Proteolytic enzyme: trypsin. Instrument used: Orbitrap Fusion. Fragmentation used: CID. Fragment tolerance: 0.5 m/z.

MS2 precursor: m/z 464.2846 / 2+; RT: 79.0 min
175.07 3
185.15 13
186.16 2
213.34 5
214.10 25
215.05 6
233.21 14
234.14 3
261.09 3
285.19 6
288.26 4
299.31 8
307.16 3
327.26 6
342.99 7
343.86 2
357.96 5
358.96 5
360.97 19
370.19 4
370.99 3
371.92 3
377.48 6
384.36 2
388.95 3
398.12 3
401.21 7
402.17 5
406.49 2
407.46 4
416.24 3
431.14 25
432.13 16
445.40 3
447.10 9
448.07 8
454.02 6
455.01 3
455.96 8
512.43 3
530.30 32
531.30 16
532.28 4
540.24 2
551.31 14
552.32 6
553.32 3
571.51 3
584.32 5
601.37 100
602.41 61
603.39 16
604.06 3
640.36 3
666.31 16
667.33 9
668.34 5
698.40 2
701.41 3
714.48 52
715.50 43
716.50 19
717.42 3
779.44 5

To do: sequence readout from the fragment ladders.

In neutral form, the 2+ precursor at m/z 464.2846 has a mass of 926.555 Da.

The y ions, taken from the C-terminus, build up from water plus a proton (19.018):
y1 175.07: +156.05 = R
y2 288.26: +113.19 = L/I
y3 401.21: +112.95 = L/I
y4 530.30: +129.09 = E
y5 601.37: +71.07 = A
y6 714.48: +113.11 = L/I
Beyond the last y ion, up to the whole peptide (MH+): 213.08 = a gap that could be G + R, or N + V

Reading the b ions from the N-terminus, with a proton (1.007) as the start:
b ion 214.10: +213.09 = a gap that could be G + R, or N + V
b ion 327.26: +113.16 = L/I
b ion 398.12: +70.86 = A
b ion 640.36: +242.24 = a gap that could be E + L/I, or K/Q + N
Difference between MH+ less water and the last b ion: 269.19 = a gap that could be L/I + R

Combined: <213.09>LAELLR. These steps give only the mass of each gap. L stands for leucine or isoleucine, which have the same mass.

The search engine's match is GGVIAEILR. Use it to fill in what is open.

213.09 = GGV (calculated 213.111)
Calculated mass 926.555 Da; observed 926.555 Da.

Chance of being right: 0.99
Annotated peaks: y1 = 175.07; b3 = 214.10; y2 = 288.26; b4 = 327.26; a5 = 370.19; b5 = 398.12; y3 = 401.21; y4 = 530.30; y5-NH3 = 584.32; y5 = 601.37; b7 = 640.36; y6 = 714.48